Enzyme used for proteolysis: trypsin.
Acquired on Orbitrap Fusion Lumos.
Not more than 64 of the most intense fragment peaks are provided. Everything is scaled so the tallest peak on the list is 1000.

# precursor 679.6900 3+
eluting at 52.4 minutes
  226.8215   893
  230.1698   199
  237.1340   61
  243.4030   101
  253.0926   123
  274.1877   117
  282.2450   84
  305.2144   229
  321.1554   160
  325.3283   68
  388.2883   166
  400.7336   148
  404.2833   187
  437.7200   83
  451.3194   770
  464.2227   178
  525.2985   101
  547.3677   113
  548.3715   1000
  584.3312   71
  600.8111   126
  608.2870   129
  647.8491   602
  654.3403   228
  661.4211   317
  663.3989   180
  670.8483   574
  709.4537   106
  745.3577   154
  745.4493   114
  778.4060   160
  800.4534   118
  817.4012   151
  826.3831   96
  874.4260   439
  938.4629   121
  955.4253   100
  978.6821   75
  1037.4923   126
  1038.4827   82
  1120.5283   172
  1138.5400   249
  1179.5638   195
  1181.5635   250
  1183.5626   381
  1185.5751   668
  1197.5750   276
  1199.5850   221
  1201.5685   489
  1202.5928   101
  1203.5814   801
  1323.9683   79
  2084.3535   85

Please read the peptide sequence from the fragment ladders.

The precursor's neutral mass is 2036.048 Da, given m/z 679.6900 and charge 3+.

y series, reading in from the C-terminus, initial value water plus a proton (19.018):
y1 451.3194: +432.3016 = K(+304.21)
y2 548.3715: +97.0521 = P
y3 663.3989: +115.0274 = D
y4 800.4534: +137.0545 = H
From the last y ion to the whole peptide (MH+): 1236.60 = residues not identified by this step

b series, read from the N-terminus, beginning at a proton (1.007):
b2 525.2985: +524.2912 = a gap that could be G + Y, after taking off the terminal +304.21
b3 654.3403: +129.0418 = E
b4 817.4012: +163.0609 = Y
b5 874.4260: +57.0248 = G
b6 1037.4923: +163.0663 = Y
b7 1138.5400: +101.0477 = T

Joining the ladders at b 1138.5400 and y 800.4534: 99.07 = V

Combined: [gap 524.2912]EYGYTVHDPK[TMTpro]. These steps give only the mass of each gap.

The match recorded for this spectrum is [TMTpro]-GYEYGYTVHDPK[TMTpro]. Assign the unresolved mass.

The gap of 524.2912 is [TMTpro]-GY, calculated 524.292.
The whole peptide comes to 2036.050 Da, against 2036.048 measured.

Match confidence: confident
Peak labels:
m/z 548.3715: y2
m/z 451.3194: y1
m/z 874.4260: b5
m/z 1138.5400: b7
m/z 305.2144: tag ion
m/z 654.3403: b3
m/z 663.3989: y3
m/z 1120.5283: b7-18
m/z 745.3577: b10^2
m/z 817.4012: b4
m/z 400.7336: y4^2
m/z 1037.4923: b6
m/z 800.4534: y4
m/z 525.2985: b2